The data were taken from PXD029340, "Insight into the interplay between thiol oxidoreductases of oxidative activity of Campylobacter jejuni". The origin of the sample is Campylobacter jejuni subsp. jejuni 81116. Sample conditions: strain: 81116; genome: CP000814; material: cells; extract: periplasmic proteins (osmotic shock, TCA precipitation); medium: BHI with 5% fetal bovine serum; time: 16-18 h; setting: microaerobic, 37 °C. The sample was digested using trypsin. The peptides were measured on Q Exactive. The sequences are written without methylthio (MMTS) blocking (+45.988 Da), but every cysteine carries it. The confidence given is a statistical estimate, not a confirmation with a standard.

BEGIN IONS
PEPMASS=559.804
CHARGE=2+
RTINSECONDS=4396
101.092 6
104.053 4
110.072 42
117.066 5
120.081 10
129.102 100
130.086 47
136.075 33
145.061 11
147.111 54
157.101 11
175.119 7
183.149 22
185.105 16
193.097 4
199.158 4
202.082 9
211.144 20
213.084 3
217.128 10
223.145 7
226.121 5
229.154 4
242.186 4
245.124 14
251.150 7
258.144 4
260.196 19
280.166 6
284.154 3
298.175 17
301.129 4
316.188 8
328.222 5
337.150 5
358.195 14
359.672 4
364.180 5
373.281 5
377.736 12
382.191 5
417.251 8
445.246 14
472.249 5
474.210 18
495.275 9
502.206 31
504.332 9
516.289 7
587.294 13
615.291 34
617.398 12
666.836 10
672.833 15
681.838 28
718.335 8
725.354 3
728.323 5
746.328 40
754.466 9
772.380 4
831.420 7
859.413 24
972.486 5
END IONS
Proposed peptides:
* SGGYHIMLLK | 99%
Chemical formula: C51H83N13O13S
Cleavages seen: 9 of 9
Peak annotations: {"129.102": "y1-H2O+", "147.111": "y1+", "130.086": "y1-NH3+", "110.072": "imm H", "746.328": "b7+", "615.291": "b6+", "136.075": "imm Y", "502.206": "b5+", "859.413": "b8+", "260.196": "y2+", "474.210": "a5+", "587.294": "a6+", "617.398": "y5+", "377.736": "y6++", "145.061": "b2+", "754.466": "y6+", "202.082": "b3+", "495.275": "internal-HIML", "718.335": "a7+", "831.420": "a8+", "251.150": "internal-HI", "516.289": "y9++", "382.191": "internal-HIM", "728.323": "b7-H2O+", "972.486": "b9+", "117.066": "a2+", "373.281": "y3+", "242.186": "y2-H2O+", "301.129": "internal-YH", "104.053": "imm M"}